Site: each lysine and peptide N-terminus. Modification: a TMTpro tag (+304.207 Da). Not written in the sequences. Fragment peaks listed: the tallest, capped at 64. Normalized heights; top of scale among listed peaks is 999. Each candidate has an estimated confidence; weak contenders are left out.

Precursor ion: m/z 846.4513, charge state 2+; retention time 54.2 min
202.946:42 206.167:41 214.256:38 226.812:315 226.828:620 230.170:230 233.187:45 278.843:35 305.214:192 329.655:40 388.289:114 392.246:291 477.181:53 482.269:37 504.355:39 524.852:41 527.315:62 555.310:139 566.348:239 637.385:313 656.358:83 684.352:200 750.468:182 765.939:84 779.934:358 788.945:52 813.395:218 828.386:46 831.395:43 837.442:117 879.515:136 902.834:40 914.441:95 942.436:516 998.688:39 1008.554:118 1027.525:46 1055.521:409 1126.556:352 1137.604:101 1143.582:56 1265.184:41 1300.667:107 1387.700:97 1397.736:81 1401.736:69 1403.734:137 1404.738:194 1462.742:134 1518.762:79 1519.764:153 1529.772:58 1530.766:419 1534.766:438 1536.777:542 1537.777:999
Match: SYEEELAKD
Confidence: secure
Modifications: only the fixed ones
Chemical formula: C62[13C]14H120N12[15N]4O26
Precursor mass error: -1.8 ppm
Share of listed intensity explained: 44%
Bond coverage: 8 of 8
Protein's organism: Escherichia coli
Observed mass: 1690.888 Da
Annotation: whole tag (305.214); b1 (392.246); a2 (527.315); b2 (555.310); y2 (566.348); y3 (637.385); a3 (656.358); b3 (684.352); y4 (750.468); b8²⁺ (779.934); b4 (813.395); precursor-H2O²⁺ (837.442); y5 (879.515); a5 (914.441); b5 (942.436); y6 (1008.554); a6 (1027.525); b6 (1055.521); b7 (1126.556); y7 (1137.604); y8 (1300.667)

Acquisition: Protease: trypsin. The instrument used was Orbitrap Fusion Lumos.